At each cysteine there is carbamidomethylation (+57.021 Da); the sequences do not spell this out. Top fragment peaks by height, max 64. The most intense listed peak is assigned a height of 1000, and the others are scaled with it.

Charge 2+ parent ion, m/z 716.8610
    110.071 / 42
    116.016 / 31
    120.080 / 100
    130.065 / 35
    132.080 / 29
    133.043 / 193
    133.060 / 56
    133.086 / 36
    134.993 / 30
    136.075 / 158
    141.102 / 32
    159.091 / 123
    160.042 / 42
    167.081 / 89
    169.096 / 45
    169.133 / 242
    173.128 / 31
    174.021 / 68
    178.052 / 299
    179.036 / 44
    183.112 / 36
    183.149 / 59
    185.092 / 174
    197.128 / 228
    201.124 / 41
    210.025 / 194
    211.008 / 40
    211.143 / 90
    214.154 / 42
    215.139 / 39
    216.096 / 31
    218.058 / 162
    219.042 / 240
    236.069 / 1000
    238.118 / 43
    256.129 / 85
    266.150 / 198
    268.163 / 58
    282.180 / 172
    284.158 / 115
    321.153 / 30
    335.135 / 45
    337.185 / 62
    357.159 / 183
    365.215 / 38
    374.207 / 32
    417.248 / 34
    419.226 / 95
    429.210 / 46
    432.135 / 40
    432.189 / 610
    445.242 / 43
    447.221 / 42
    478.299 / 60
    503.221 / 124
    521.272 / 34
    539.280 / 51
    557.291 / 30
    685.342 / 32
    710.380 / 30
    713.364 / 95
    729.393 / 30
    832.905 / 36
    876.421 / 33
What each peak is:
236.07 → y_2 +CG
335.14 → y_3 +V
432.19 → y_4 +P
503.22 → y_5 +A
713.36 → y_7 +PL
876.42 → y_8 +Y
557.29 → b_6
218.06 → y_2-H2O
185.09 → b_2-H2O
256.13 → b_3-H2O
539.28 → b_6-H2O
266.15 → int PSV-H2O
268.16 → int APV
282.18 → int PLA
284.16 → int PSV
357.16 → int PVC
374.21 → int YPL
445.24 → int YPLA
447.22 → int PSVY
478.30 → int PLAPV
133.04 → immonium C(cam)
136.08 → immonium Y
Proposed peptide: TTAPSVYPLAPVCG
How sure: strong
Modified residues: only the fixed ones | Elemental formula: C64H101N15O20S | Calculated monoisotopic mass: 1431.7068 Da | Precursor mass error: +0.4 ppm | Share of listed intensity explained: 55% | Cleavages seen: 6 of 13 | Observed mass: 1431.707 Da | Order not fixed by the main ion series: T1-V6, P8-L9, C13-G14

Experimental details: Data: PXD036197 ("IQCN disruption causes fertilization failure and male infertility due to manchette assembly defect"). The sample under study is from Mus musculus. The sample: strain: C57BL/6J; material: testis; time: 8 weeks of age; extract: calmodulin immunoprecipitation eluate. The peptides result from digestion with trypsin. MS used: Q Exactive HF. Processing: isotope clusters collapsed and converted to charge 1; other peaks left as measured.